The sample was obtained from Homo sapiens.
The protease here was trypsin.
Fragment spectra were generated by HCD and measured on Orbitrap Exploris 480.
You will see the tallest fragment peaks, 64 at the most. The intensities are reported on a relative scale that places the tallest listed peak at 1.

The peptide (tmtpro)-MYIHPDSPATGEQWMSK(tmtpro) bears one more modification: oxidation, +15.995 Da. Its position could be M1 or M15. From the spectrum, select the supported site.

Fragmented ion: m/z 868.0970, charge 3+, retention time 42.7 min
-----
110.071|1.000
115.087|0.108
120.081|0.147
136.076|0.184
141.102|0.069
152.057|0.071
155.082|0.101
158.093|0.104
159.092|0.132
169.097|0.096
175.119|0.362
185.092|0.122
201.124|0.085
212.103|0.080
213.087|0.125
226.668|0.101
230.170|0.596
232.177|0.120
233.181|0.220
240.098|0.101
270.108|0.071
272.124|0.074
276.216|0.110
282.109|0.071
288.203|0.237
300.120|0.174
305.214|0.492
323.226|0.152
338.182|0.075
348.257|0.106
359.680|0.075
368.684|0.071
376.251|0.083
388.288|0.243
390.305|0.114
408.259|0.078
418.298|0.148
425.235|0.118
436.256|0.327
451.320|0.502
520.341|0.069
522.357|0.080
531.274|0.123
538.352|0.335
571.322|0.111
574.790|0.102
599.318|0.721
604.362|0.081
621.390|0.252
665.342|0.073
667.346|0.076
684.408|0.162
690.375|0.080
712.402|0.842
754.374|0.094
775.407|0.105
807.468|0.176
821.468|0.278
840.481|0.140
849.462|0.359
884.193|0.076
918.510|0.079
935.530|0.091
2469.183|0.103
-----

site: M15 | peptide: (tmtpro)-MYIHPDSPATGEQWM(ox)SK(tmtpro). The modification must be on M15, not on M1, to fit b2 at 599.318, b3 at 712.402 and b4 at 849.462.

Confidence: high
Peak labels:
110.071  H immonium
136.076  Y immonium
141.102  int PA-CO
159.092  W immonium
169.097  int PA
185.092  int SP
213.087  int PD
282.109  int PDS-H2O
300.120  int PDS
305.214  cleaved tag
408.259  a1
425.235  b4^2+
436.256  b1
451.320  y1
520.341  y2-H2O
531.274  b6^2+
538.352  y2
571.322  a2
574.790  b7^2+
599.318  b2
621.390  y3-CH4SO
684.408  a3
712.402  b3
807.468  y4-CH4SO
821.468  a4
849.462  b4
935.530  y5-CH4SO